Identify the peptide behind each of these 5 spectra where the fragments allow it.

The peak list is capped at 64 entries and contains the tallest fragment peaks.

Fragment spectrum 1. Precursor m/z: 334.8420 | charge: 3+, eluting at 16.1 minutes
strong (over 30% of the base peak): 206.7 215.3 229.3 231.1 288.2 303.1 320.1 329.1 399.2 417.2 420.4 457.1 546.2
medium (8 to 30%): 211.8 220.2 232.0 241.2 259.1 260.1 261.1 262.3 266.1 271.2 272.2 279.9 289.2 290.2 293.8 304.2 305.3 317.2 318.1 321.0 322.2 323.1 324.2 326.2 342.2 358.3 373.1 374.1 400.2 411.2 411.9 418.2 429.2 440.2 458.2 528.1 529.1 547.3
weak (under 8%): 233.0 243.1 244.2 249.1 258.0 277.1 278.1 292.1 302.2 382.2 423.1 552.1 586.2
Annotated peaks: 229.3: b3^2 | 288.2: y2 | 292.1: a2 | 293.8: b4^2 | 303.1: b2-NH3 | 320.1: b2 | 329.1: prec-H2O^3 | 342.2: y5^2 | 358.3: b5^2 | 417.2: y3 | 418.2: y3 13C | 420.4: y6^2 | 429.2: a3 | 440.2: b3-NH3 | 457.1: b3 | 458.2: b3 13C | 546.2: y4 | 547.3: y4 13C | 586.2: b4
Best candidate: YRHEELR
ID confidence: high, 99%
Elemental formula: C43H67N15O13
Explained intensity: 48%
Cleavages seen: 5 of 6
Precursor neutral mass: 1001.504 Da
Order taken from the database: L6-R7

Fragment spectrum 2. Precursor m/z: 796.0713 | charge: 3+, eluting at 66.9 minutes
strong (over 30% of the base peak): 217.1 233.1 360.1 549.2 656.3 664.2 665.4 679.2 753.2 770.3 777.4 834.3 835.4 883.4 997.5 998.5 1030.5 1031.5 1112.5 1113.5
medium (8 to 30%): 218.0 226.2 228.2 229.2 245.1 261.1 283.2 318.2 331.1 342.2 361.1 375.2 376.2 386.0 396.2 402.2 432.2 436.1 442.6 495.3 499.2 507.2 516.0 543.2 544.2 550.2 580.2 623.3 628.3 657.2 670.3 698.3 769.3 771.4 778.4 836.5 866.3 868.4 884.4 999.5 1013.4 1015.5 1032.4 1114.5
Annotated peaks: 233.1: a2 | 261.1: b2 | 318.2: b3 | 331.1: y3 | 402.2: y4 | 499.2: y9^2 | 543.2: b5 | 544.2: b5 13C | 549.2: y5 | 550.2: y5 13C | 628.3: a6 | 656.3: b6 | 664.2: y6 | 679.2: y12^2 | 770.3: b7 | 771.4: b7 13C | 777.4: y7 | 778.4: y7 13C | 834.3: y8 | 835.4: y8 13C | 866.3: y15^2 or b8-NH3 | 883.4: b8 | 884.4: b8 13C | 997.5: y9 | 998.5: y9 13C | 1030.5: b9 | 1031.5: b9 13C | 1112.5: y10 | 1113.5: y10 13C
Best candidate: LFGPQINLM(ox)PFDYGLDFAGVR
ID confidence: high, 99%
Elemental formula: C112H164N26O30S
Explained intensity: 61%
Cleavages seen: 15 of 20
Precursor neutral mass: 2385.192 Da
Order taken from the database: L1-F2, P4-Q5, P10-F11, G19-R21

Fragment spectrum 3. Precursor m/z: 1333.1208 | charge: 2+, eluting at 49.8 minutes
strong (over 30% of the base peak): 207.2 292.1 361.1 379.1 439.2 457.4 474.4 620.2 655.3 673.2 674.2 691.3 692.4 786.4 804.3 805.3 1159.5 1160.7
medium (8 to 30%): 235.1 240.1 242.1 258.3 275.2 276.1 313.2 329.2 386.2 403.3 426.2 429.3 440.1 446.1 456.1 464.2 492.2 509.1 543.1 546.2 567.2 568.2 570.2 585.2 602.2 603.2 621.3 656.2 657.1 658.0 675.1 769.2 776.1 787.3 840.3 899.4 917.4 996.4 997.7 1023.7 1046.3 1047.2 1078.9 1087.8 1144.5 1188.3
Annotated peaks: 207.2: a2 | 235.1: b2 | 276.1: y2 | 292.1: b3 | 361.1: b4-H2O | 379.1: b4 | 439.2: y3 | 440.1: y3 13C | 464.2: a5 | 492.2: b5 | 567.2: y4 | 602.2: b6-H2O | 620.2: b6 | 673.2: b7-H2O | 674.2: b7-H2O 13C | 691.3: b7 | 692.4: b7 13C | 786.4: b8-H2O | 804.3: b8 | 805.3: b8 13C | 840.3: y7 | 899.4: b9-H2O | 917.4: b9 | 996.4: y8 | 1023.7: y17^2 | 1159.5: y9
Best candidate: SFGSLQAILEEDTDYRGSEQYEK
ID confidence: high, 99%
Elemental formula: C115H173N29O44
Explained intensity: 52%
Cleavages seen: 14 of 22
Precursor neutral mass: 2664.227 Da
Order taken from the database: S1-F2, E10-D14, G17-E19, E22-K23

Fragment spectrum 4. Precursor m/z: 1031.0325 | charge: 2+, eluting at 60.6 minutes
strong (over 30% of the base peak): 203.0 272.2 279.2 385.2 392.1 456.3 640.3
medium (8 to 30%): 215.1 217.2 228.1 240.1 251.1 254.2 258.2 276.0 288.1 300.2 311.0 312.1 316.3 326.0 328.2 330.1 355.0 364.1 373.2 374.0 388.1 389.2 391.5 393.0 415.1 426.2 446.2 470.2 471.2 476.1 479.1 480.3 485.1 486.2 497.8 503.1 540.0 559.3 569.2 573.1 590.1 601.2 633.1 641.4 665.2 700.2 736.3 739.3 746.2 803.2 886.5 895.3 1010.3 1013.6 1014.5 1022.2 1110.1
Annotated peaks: 251.1: a2 | 254.2: y2-H2O | 272.2: y2 | 279.2: b2 | 364.1: a3 | 385.2: y3 | 392.1: b3 | 393.0: b3 13C | 456.3: y4 | 479.1: b4 | 569.2: y5 | 590.1: b5-H2O | 640.3: y6 | 641.4: y6 13C | 665.2: b6 | 736.3: a7 | 739.3: y7 | 746.2: b7-H2O | 803.2: b8-H2O | 886.5: y8 | 1014.5: y9 | 1022.2: prec-H2O^2
Best candidate: M(ox)MISEGVGPEQFVALALPR
ID confidence: medium, 65%
Other contenders: MM(ox)ISEGVGPEQFVALALPR (very low, 30%)
Localization is not certain.
Precursor neutral mass: 2060.050 Da

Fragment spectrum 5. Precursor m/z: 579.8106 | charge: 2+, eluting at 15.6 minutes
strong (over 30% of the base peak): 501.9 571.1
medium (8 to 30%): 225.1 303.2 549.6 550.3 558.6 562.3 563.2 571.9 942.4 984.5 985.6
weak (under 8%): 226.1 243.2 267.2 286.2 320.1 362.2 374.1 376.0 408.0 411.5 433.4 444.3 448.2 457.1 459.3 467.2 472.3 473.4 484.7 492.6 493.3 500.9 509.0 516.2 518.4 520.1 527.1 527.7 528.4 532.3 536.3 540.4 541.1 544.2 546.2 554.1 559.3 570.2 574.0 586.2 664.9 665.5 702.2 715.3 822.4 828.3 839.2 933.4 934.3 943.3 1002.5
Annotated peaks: 303.2: b2-NH3 | 320.1: b2 | 444.3: y3 | 571.1: prec-H2O^2 | 586.2: b4 | 715.3: b5 | 822.4: y6-NH3 | 828.3: b6 | 984.5: b7 | 985.6: b7 13C
Best candidate: YRHEELRR
ID confidence: high, 98%
Elemental formula: C49H79N19O14
Explained intensity: 38%
Cleavages seen: 5 of 7
Precursor neutral mass: 1157.607 Da
Order taken from the database: Y1-R2, H3-E4

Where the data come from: The sample is from Bacillus subtilis subsp. subtilis NCIB 3610 = ATCC 6051 = DSM 10. Cell pellets lysed in 6 M guanidine HCl with heating, methanol precipitation, reduction/alkylation (TCEP/CAA) in urea, overnight trypsin digestion, Strata-X desalting; peptides analysed by nanoLC-MS/MS on Orbitrap instruments. Experimental condition: strain: NCIB 3610; material: pellicle biofilm cells; time: 28 h. Peptides were produced with trypsin as the protease. Fragmentation: HCD. Fragment masses are of low resolution, good to about 0.5 m/z.